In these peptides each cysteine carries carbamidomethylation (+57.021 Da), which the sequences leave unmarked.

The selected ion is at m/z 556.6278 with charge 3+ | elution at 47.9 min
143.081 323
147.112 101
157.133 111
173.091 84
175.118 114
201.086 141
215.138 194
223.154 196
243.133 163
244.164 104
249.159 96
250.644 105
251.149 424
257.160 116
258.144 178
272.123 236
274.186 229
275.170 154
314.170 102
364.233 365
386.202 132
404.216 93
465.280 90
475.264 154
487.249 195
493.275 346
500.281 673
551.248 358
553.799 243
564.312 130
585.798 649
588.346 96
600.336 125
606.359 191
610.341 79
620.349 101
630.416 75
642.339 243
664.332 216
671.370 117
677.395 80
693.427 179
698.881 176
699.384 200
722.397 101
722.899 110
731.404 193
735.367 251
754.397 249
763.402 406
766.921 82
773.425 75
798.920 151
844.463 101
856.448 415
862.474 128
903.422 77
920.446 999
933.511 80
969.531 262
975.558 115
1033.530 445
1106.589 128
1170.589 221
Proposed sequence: AAEIIHIGQAIM(ox)EQK, very high
Modifications: oxidation on M12 | Calculated monoisotopic mass: 1666.8712 Da | Share of listed intensity explained: 76% | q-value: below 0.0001 | Neutral mass: 1666.862 Da | Residues the ladder does not order: G8-Q9
Annotation:
y1+ 147.112
y2+ 275.170
y3+ 404.216
y4+ 551.248
y5+ 664.332
y6+ 735.367
y8+ 920.446
y9+ 1033.530
y10+ 1170.589
y10++ 585.798
y11++ 642.339
y12++ 698.881
y13++ 763.402
y14++ 798.920
b2+ 143.081
b3+ 272.123
b9+ 933.511
y2-H2O+ 257.160
y2-NH3+ 258.144
y3-H2O+ 386.202
y4-CH4SO+ 487.249
y5-CH4SO+ 600.336
y6-CH4SO+ 671.370
y8-CH4SO+ 856.448
y8-NH3+ 903.422
y9-CH4SO+ 969.531
y10-CH4SO+ 1106.589
y10-CH4SO++ 553.799
y11-CH4SO++ 610.341
y13-CH4SO++ 731.404
y13-H2O++ 754.397
y14-CH4SO++ 766.921
int AE-CO 173.091
int AE 201.086
int EI-CO 215.138
int IH-CO 223.154
int EI 243.133
int IH 251.149
int AEI 314.170
int IIH 364.233
int EIIH 493.275
y12++ 13C 699.384

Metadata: Protease used: trypsin. Acquisition: HCD on Orbitrap Fusion Lumos.